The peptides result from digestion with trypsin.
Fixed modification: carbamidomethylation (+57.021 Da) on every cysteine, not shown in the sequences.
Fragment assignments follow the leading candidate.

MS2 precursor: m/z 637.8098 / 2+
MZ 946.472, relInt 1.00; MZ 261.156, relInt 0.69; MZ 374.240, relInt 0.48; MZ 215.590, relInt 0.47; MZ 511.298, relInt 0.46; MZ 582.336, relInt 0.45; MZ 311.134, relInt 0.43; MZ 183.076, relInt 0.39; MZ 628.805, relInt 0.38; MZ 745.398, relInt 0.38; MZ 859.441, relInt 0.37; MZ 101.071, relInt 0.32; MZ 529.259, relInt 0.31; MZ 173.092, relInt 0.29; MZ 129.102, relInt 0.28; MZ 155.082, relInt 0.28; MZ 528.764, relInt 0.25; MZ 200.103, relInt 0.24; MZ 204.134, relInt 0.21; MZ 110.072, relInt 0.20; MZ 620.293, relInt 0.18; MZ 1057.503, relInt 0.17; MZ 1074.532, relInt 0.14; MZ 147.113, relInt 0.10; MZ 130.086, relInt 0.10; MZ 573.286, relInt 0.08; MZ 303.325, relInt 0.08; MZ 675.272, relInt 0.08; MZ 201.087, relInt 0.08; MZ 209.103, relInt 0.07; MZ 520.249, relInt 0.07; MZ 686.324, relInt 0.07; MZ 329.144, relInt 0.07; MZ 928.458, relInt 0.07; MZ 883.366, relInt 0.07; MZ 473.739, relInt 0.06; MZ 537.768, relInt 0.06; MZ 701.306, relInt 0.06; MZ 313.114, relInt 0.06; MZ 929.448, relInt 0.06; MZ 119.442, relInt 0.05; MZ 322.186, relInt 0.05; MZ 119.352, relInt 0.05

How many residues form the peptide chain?
The peptide has 12 residues.

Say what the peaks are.
101.07 immonium Q | 110.07 immonium H | 129.10 y1-H2O | 130.09 y1-NH3 | 147.11 y1 | 173.09 a2 | 183.08 b2-H2O | 200.10 int(AQ) | 201.09 b2 | 204.13 y2 | 209.10 int(AH) | 261.16 y3 | 311.13 b3-H2O | 322.19 int(AHL) | 329.14 b3 | 374.24 y4 | 473.74 y9++ | 511.30 y5 | 528.76 y10-H2O++ | 529.26 y10-NH3++ | 537.77 y10++ | 573.29 y11++ | 582.34 y6 | 628.81 p-H2O++ | 675.27 b6-H2O | 745.40 y7 | 859.44 y8 | 883.37 b8-H2O | 928.46 y9-H2O | 929.45 y9-NH3 | 946.47 y9 | 1057.50 y10-NH3 | 1074.53 y10

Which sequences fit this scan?
#1 EAQSNYAHLGGK | near certain, 99%

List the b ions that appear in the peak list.
b2 and b3.

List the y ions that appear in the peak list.
y1, y2, y3, y4, y5, y6, y7, y8, y9, y10 and y11.

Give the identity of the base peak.
The peak at m/z 946.472 is y9: the last 9 residues (SNYAHLGGK), charge 1+.